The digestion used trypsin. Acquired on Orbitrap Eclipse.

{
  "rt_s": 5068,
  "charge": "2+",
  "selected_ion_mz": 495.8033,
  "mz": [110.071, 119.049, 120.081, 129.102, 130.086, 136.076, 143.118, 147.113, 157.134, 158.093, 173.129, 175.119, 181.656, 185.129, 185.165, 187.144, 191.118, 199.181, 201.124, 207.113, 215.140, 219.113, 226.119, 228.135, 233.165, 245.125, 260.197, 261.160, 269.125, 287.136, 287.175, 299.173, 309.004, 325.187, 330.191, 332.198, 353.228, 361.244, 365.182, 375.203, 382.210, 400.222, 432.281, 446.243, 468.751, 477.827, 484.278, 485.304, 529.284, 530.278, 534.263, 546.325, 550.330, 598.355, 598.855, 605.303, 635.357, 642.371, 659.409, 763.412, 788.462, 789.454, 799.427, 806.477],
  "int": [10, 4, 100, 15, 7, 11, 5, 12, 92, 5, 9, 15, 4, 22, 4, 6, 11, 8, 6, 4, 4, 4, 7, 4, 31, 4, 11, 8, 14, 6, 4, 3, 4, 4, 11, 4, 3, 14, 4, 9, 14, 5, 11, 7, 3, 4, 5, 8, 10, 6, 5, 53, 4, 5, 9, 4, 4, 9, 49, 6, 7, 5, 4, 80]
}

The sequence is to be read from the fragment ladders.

Precursor record: m/z 495.8033 | charge 2+ | neutral mass 989.592 Da.

y fragments, read from the C-terminus, starting with one water and one proton (19.018):
y1 147.113: +128.095 = K
y2 260.197: +113.084 = L/I
y3 361.244: +101.047 = T
y4 432.281: +71.037 = A
y5 546.325: +114.044 = N
y6 659.409: +113.084 = L/I
y7 806.477: +147.068 = F
Step from the final y ion to the whole peptide (MH+): 184.12 = a gap consistent with A + L/I

Take a proton (1.007) as the start and read the b series from the N-terminus:
b2 185.129: +184.122 = a gap consistent with A + L/I
b3 332.198: +147.069 = F

Combined: <gap 184.122>FLNATLK. These steps give only the mass of each gap. L is written for L/I.

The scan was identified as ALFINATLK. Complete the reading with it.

Gap 184.122 -> AL (184.121)
Calculated mass 989.591 Da; observed 989.592 Da.

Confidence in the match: high, 99%
Marked peaks: 120.081 imm(F), 129.102 y1-H2O, 130.086 y1-NH3, 147.113 y1, 157.134 a2, 185.129 b2, 187.144 internal TL-CO, 215.140 internal TL, 228.135 internal IN, 233.165 internal LF-CO, 260.197 y2, 261.160 internal LF, 269.125 internal NAT-H2O, 287.136 internal NAT, 299.173 internal INA, 332.198 b3, 361.244 y3, 375.203 internal FIN, 400.222 internal INAT, 432.281 y4, 446.243 internal FINA, 546.325 y5, 659.409 y6, 788.462 y7-H2O, 789.454 y7-NH3, 806.477 y7